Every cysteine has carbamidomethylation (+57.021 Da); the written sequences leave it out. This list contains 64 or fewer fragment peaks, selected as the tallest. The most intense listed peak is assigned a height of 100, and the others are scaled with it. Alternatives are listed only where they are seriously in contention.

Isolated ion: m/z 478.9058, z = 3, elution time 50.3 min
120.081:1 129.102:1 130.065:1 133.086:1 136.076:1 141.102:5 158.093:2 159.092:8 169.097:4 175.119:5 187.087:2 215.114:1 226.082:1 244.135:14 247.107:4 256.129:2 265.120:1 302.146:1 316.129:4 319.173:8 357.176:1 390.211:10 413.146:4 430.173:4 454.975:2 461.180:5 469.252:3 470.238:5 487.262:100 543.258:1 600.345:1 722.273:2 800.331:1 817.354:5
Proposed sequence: EYWENLLPASGR
Confidence: very high
Mods: none | Molecular formula: C65H95N17O20 | Calculated mass: 1433.6939 Da | Mass error: +1.1 ppm | Intensity explained: 91% | Bond coverage: 6 of 11 | Protein match: S-methylmethionine--homocysteine S-methyltransferase BHMT2 (BHMT2, Q9H2M3) | Residues: 341-352 | Protein's organism: Homo sapiens | Measured neutral mass: 1433.696 Da | Order not fixed by the main ion series: E1-N5, S10-G11
What each peak is:
175.119  y1
319.173  y3
390.211  y4
487.262  y5
244.135  y5^2
600.345  y6
722.273  b5
158.093  y1-NH3
215.114  y2-NH3
302.146  y3-NH3
469.252  y5-H2O
470.238  y5-NH3
461.180  b3-H2O
817.354  b6-H2O
265.120  a2
141.102  internal PA-CO
169.097  internal PA
256.129  internal PAS
316.129  internal WE
357.176  internal ENL
430.173  internal WEN
543.258  internal WENL
136.076  imm. Y
159.092  imm. W

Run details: Organism of origin: Homo sapiens. Proteolysis: trypsin. Fragmentation type: HCD.